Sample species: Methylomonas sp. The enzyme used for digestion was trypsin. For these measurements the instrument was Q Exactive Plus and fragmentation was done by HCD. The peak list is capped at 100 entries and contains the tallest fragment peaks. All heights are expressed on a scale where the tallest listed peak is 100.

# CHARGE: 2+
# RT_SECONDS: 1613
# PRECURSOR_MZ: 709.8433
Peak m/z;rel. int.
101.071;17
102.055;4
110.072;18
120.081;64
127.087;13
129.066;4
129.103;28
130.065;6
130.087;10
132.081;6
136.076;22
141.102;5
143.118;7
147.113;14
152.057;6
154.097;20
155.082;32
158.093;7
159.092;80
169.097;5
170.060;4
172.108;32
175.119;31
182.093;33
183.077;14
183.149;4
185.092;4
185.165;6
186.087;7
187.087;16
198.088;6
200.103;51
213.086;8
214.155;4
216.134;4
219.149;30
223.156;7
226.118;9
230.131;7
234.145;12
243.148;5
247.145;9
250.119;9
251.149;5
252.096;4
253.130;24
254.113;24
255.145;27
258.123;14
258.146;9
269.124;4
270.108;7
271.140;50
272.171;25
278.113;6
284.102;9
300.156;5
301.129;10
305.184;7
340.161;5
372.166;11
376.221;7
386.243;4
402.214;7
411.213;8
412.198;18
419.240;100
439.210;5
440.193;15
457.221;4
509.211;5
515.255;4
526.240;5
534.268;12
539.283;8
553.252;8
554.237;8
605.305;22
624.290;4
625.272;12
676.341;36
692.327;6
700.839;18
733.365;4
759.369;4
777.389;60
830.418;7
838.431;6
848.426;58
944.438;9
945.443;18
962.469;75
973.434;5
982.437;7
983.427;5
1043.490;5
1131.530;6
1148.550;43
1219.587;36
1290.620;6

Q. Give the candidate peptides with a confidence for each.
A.
1) QAAWNATAADFPR, probability 0.99

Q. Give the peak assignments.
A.
ion	m/z
a1	101.071
imm F	120.081
y1-NH3	158.093
imm W	159.092
a2	172.108
y1	175.119
b2-H2O	182.093
b2-NH3	183.077
int NA	186.087
b2	200.103
int AW-CO	230.131
a3	243.148
b3-H2O	253.130
b3-NH3	254.113
y2-NH3	255.145
int AW	258.123
b3	271.140
y2	272.171
int WN	301.129
int AWN	372.166
y3-NH3	402.214
y3	419.240
b4-H2O	439.210
b4-NH3	440.193
b4	457.221
y4	534.268
b5-H2O	553.252
b5-NH3	554.237
y5	605.305
b6-H2O	624.290
b6-NH3	625.272
y6	676.341
parent-H2O++	700.839
y7	777.389
y8-H2O	830.418
y8	848.426
y9-NH3	945.443
y9	962.469
b10-H2O	982.437
b10-NH3	983.427
y10-NH3	1131.530
y10	1148.550
y11	1219.587
y12	1290.620

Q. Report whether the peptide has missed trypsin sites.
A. It has none.

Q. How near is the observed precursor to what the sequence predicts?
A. theoretical_mz=709.8442; error=-1.3 ppm.

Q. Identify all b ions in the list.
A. b2, b3 and b4.